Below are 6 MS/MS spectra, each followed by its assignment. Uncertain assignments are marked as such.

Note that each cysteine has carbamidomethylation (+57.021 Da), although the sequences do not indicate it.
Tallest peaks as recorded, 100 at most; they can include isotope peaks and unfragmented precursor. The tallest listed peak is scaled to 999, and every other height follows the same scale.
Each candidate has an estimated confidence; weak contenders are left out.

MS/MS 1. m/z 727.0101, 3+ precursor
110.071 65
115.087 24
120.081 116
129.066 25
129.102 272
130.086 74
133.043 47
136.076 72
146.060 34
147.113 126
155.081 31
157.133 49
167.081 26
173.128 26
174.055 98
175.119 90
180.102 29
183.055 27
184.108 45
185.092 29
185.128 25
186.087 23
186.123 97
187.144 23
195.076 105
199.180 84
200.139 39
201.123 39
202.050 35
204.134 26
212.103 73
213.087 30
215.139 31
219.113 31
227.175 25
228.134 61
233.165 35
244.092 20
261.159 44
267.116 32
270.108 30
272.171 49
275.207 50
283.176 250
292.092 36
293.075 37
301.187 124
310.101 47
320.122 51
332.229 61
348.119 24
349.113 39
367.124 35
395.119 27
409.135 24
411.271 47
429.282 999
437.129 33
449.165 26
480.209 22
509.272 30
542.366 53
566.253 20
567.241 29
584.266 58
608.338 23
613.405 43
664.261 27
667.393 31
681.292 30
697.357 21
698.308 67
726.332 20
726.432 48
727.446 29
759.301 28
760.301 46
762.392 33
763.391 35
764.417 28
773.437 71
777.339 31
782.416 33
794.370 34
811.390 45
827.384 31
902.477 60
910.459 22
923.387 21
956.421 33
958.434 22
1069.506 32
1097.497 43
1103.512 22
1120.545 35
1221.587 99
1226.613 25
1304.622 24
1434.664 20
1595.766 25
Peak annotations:
147.113,y1 +K
275.207,y2 +K
332.229,y3 +G
429.282,y4 +P
542.366,y5 +I
613.405,y6 +A
773.437,y7 +C
902.477,y8 +E
1120.545,y9 +W(diox)
1221.587,y10 +T
1595.766,y13 +NLM(ox)
212.103,b2 +NP
584.266,b6
698.308,b7 +N
811.390,b8 +L
958.434,b9 +M(ox)
129.102,y1-H2O
130.086,y1-NH3
411.271,y4-H2O
1103.512,y9-NH3
1304.622,y11-CH4SO
195.076,b2-NH3
310.101,b3-NH3
367.124,b4-NH3
566.253,b6-H2O
567.241,b6-NH3
794.370,b8-NH3
184.108,a2
155.081,internal-PG
157.133,internal-AI-CO
173.128,internal-SL-CO
185.092,internal-PD-CO
185.128,internal-AI
186.123,internal-GK
200.139,internal-LN-CO
201.123,internal-SL
213.087,internal-PD
228.134,internal-LN
270.108,internal-PDG
283.176,internal-PGK
320.122,internal-TW(diox)
348.119,internal-W(diox)E
449.165,internal-TW(diox)E
133.043,immonium C(cam)
Top hit: NPDGSLNLM(ox)TW(diox)ECAIPGKK
Confidence: 90%
Backbone bonds with an ion: 14 of 18
Observed mass: 2178.008 Da

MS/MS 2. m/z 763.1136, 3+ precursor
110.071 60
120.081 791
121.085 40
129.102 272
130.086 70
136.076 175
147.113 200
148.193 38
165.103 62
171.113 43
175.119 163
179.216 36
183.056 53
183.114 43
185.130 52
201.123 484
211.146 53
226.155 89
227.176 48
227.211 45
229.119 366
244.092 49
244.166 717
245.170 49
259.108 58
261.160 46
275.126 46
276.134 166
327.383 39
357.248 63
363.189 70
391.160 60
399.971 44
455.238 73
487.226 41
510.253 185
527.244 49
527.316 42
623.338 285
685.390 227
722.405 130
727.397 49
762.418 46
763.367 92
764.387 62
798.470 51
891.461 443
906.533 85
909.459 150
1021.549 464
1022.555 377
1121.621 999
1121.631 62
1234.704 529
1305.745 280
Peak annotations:
147.113,y1 +K
244.166,y2 +P
357.248,y3 +L
685.390,y7
798.470,y8 +L
527.316,y11 2+ +AAL
527.244,b5
909.459,b9
1121.621,b11 +LV
1234.704,b12 +L
1305.745,b13 +A
129.102,y1-H2O
130.086,y1-NH3
226.155,y2-H2O
891.461,b9-H2O
171.113,internal-GL
185.130,internal-AL
211.146,internal-PL
227.176,internal-LL
245.170,y2 isotope
Top hit: PAEQTPLTALVLAALLAEAGLPK
Confidence: 90%
Backbone bonds with an ion: 10 of 22
Observed mass: 2286.319 Da

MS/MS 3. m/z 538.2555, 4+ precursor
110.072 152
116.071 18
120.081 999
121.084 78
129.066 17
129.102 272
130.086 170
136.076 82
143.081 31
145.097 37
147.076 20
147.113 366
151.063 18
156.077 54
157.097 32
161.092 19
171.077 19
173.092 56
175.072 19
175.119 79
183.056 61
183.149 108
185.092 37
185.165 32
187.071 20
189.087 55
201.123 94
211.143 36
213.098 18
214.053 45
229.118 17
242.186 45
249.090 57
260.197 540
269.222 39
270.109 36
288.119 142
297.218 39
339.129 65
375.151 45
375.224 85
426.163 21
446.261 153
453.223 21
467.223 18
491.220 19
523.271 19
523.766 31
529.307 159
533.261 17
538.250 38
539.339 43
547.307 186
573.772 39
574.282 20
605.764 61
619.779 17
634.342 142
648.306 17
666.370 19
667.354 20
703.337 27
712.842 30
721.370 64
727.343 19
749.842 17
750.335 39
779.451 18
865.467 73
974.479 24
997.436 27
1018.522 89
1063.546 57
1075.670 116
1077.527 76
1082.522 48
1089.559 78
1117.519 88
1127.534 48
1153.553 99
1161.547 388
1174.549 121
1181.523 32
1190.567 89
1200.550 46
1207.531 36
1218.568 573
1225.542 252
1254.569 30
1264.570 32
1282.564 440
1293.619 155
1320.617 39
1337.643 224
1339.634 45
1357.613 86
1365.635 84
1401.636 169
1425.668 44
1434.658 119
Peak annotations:
147.113,y1 +K
260.197,y2 +I
375.224,y3 +D
446.261,y4 +A
547.307,y5 +T
634.342,y6 +S
721.370,y7 +S
249.090,b2 +TM(ox)
997.436,b8
1225.542,b10 +LD
1282.564,b11 +G
129.102,y1-H2O
130.086,y1-NH3
242.186,y2-H2O
185.092,b2-CH4SO
1161.547,b10-CH4SO
1207.531,b10-H2O
1218.568,b11-CH4SO
1365.635,b12-CH4SO
1254.569,a11
145.097,internal-TA-CO
147.076,internal-SS-CO
161.092,internal-ST-CO
171.077,internal-ST-H2O
173.092,internal-TA
175.072,internal-SS
187.071,internal-AD
189.087,internal-ST
201.123,internal-LD-CO
229.118,internal-LD
270.109,internal-TAD-H2O
288.119,internal-TAD
375.151,internal-STAD
120.081,immonium F
121.084,immonium F isotope
Top hit: TM(ox)LELLNQLDGFSSTADIK with a calcium ion in place of two protons (+37.947 Da) (unlocalised)
Confidence: 90%
Observed mass: 2148.993 Da

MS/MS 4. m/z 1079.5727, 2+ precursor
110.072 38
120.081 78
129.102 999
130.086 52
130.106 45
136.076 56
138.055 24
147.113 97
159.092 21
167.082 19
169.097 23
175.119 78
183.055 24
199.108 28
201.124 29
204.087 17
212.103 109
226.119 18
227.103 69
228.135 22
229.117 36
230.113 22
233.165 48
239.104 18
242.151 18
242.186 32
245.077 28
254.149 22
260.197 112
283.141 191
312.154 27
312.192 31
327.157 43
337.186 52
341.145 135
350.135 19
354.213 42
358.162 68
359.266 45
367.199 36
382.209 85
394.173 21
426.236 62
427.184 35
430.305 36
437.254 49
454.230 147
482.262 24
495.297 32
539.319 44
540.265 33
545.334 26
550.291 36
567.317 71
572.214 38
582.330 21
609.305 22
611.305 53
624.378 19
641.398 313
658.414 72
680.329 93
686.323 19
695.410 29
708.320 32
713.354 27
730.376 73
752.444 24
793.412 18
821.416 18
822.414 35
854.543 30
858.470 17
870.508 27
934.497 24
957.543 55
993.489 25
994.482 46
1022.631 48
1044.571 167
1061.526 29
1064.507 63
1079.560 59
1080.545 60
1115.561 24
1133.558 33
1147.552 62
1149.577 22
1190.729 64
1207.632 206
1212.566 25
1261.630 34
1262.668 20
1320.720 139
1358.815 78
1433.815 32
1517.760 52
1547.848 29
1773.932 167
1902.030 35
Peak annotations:
147.113,y1 +K
260.197,y2 +L
359.266,y3 +V
430.305,y4 +A
641.398,y6 +PN
870.508,y8 +TQ
957.543,y9 +S
1044.571,y10 +S
1207.632,y11 +Y
1320.720,y12 +L
1433.815,y13 +L
1547.848,y14 +N
1773.932,y16 +PE
1902.030,y17 +K
482.262,b4
611.305,b5 +E
1517.760,b13
129.102,y1-H2O
130.086,y1-NH3
242.186,y2-H2O
624.378,y6-NH3
239.104,b2-H2O
367.199,b3-H2O
708.320,b6-NH3
821.416,b7-NH3
934.497,b8-NH3
229.117,a2
283.141,internal-PNA
341.145,internal-PEN
382.209,internal-PNAV
454.230,internal-PENL
495.297,internal-PNAVL
567.317,internal-PENLL
730.376,internal-PENLLY
136.076,immonium Y
130.106,y1-H2O isotope
Top hit: (fo)-DIKPENLLYSSTQPNAVLK
Confidence: 85%
Backbone bonds with an ion: 15 of 18
Observed mass: 2157.131 Da

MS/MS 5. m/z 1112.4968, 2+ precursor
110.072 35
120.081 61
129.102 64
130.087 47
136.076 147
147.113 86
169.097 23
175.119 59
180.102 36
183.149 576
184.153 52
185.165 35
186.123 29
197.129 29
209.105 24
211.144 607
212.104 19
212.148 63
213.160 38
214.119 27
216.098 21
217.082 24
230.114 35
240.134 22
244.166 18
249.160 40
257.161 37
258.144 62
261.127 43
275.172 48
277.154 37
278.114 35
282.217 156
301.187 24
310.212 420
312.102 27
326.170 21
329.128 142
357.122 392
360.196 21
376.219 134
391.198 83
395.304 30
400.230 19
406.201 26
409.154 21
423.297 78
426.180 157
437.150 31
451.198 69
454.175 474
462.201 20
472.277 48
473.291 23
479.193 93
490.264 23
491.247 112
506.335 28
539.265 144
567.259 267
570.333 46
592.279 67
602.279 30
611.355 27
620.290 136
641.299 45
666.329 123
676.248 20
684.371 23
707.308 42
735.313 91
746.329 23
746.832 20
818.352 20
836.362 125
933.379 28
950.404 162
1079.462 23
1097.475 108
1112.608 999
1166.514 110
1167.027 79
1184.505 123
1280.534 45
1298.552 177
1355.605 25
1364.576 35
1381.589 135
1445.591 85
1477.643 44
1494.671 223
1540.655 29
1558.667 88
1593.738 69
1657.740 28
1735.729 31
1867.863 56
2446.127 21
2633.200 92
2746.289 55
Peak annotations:
147.113,y1 +K
275.172,y2 +Q
376.219,y3 +T
491.247,y4 +D
620.290,y5 +E
735.313,y6 +D
836.362,y7 +T
950.404,y8 +N
1097.475,y9 +F
1184.505,y10 +S
1298.552,y11 +N
1445.591,y12 +M(ox)
1558.667,y13 +L
1657.740,y14 +V
1867.863,y16 +PL
357.122,b3 +CN(-nh3)V
454.175,b4 +P
567.259,b5 +L
666.329,b6 +V
129.102,y1-H2O
130.087,y1-NH3
257.161,y2-H2O
258.144,y2-NH3
602.279,y5-H2O
818.352,y7-H2O
933.379,y8-NH3
1079.462,y9-H2O
1280.534,y11-H2O
1381.589,y12-CH4SO
1494.671,y13-CH4SO
1540.655,y13-H2O
1593.738,y14-CH4SO
437.150,b4-NH3
329.128,a3
426.180,a4
539.265,a5
183.149,internal-PL-CO
185.165,internal-LV-CO
197.129,internal-VP
211.144,internal-PL
212.104,internal-TQ-H2O
213.160,internal-LV
216.098,internal-NT
217.082,internal-TD
230.114,internal-TQ
261.127,internal-LM(ox)
310.212,internal-VPL
360.196,internal-VLM(ox)
423.297,internal-PLVL
462.201,internal-LM(ox)NS
570.333,internal-PLVLM(ox)
684.371,internal-PLVLM(ox)N
120.081,immonium F
184.153,internal-PL-CO isotope
212.148,internal-PL isotope
Top hit: CN(-nh3)VPLVLM(ox)NSFNTDEDTQK
Confidence: 75%
Observed mass: 2222.979 Da

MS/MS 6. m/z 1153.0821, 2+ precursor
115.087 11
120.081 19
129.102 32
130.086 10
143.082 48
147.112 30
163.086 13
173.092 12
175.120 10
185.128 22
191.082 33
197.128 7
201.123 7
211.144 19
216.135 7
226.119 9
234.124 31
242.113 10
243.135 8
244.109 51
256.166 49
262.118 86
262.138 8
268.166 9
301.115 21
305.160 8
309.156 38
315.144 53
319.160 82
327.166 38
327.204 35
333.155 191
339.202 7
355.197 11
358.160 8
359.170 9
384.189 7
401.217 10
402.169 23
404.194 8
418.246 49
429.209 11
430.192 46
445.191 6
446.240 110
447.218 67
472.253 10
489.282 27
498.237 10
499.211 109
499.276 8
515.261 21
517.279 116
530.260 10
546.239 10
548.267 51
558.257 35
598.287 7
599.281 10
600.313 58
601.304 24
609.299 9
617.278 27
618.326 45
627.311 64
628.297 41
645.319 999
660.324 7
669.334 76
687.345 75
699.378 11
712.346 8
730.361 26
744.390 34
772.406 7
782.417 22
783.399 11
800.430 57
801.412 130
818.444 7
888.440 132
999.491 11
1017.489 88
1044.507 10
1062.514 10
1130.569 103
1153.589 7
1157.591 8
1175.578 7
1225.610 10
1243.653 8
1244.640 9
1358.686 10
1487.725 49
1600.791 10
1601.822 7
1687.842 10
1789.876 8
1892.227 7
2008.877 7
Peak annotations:
147.112,y1 +K
262.138,y2 +D
319.160,y3 +G
447.218,y4 +Q
548.267,y5 +T
645.319,y6 +P
744.390,y7 +V
801.412,y8 +G
888.440,y9 +S
1017.489,y10 +E
1130.569,y11 +L
1243.653,y12 +I
1358.686,y13 +D
1487.725,y14 +E
1600.791,y15 +L
1687.842,y16 +S
262.118,b2 +W(kyn)A
333.155,b3 +A
446.240,b4 +L
517.279,b5 +A
618.326,b6 +T
818.444,b8 +SL
1062.514,b10 +ED
129.102,y1-H2O
130.086,y1-NH3
429.209,y4-H2O
430.192,y4-NH3
530.260,y5-H2O
627.311,y6-H2O
628.297,y6-NH3
783.399,y8-H2O
244.109,b2-H2O
315.144,b3-H2O
600.313,b6-H2O
687.345,b7-H2O
800.430,b8-H2O
1044.507,b10-H2O
1157.591,b11-H2O
163.086,a1
234.124,a2
305.160,a3
418.246,a4
489.282,a5
115.087,internal-AA-CO
143.082,internal-AA
173.092,internal-AT
185.128,internal-AL
197.128,internal-VP
201.123,internal-SL
243.135,internal-LE
256.166,internal-AAL
301.115,internal-QGD
309.156,internal-PTQ-H2O
327.166,internal-PTQ
327.204,internal-AALA
355.197,internal-GVPT
358.160,internal-LED
384.189,internal-PTQG
445.191,internal-SLED
499.211,internal-PTQGD
Top hit: W(kyn)AALATSLEDILESGVPTQGDK
Confidence: 90%
Backbone bonds with an ion: 20 of 21
Observed mass: 2304.150 Da

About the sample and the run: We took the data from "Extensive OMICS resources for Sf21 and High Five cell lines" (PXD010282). The study covers Spodoptera frugiperda and Trichoplusia ni. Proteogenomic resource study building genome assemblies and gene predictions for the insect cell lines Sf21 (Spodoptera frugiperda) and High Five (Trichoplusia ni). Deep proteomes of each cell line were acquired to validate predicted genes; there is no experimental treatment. Enzyme: trypsin. Fragment peaks have been charge-reduced to 1+ wherever their charge could be determined.